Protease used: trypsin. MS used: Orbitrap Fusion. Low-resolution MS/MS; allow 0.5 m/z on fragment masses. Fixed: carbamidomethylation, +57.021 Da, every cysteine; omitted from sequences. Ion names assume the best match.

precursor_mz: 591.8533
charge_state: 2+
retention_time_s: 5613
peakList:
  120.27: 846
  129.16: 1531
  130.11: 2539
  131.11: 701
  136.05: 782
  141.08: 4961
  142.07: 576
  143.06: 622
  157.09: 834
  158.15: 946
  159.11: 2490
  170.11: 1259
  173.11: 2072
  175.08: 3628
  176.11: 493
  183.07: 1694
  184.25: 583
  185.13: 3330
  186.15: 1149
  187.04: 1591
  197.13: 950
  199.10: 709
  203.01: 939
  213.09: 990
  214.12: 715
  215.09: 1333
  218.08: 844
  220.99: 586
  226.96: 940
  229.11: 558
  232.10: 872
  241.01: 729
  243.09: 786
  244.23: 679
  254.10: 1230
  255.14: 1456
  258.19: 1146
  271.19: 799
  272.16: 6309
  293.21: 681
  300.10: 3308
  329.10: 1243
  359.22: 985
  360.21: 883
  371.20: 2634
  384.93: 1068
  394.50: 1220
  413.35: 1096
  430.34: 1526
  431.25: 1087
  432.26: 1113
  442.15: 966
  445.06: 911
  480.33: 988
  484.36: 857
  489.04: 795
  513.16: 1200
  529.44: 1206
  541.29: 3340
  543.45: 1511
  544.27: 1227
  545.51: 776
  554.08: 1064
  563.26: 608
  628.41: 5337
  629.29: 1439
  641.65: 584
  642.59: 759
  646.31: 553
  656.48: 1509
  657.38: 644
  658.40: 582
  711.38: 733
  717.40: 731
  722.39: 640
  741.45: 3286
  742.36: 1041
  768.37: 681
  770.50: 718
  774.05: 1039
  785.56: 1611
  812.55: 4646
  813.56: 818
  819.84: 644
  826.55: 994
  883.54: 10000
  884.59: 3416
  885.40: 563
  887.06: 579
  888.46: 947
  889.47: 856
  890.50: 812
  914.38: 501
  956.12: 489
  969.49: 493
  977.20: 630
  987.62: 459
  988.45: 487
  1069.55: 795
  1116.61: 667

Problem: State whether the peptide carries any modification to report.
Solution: Nope.

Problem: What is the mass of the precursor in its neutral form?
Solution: A neutral mass of 1181.692 Da follows from (m/z − 1.00728) × 2.

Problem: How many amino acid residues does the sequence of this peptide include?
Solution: It contains 11 residues.

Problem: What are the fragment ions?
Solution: 175.08 is y1 +R, 484.36 is y4 +LVP, 541.29 is y5 +G, 271.19 is y5++, 628.41 is y6 +S, 741.45 is y7 +L, 812.55 is y8 +A, 883.54 is y9 +A, 1069.55 is y10 +W, 300.10 is b2 +LW, 442.15 is b4 +AA, 157.09 is y1-H2O, 254.10 is y2-H2O, 255.14 is y2-NH3, 272.16 is y2 or a2, 371.20 is b3 or y3, 159.11 is Imm-W, 629.29 is y6 13C, 742.36 is y7 13C, 813.56 is y8 13C, 884.59 is y9 13C

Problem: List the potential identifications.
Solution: LWAALSGLVPR 99%

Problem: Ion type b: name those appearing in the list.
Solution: b2 and b4.

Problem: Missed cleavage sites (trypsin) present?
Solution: The peptide contains none.

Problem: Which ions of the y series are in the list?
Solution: y1, y4, y5, y6, y7, y8, y9 and y10.

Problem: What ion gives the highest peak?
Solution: The ion observed at m/z 883.54 is y9. It represents the last 9 residues (AALSGLVPR), charge 1+.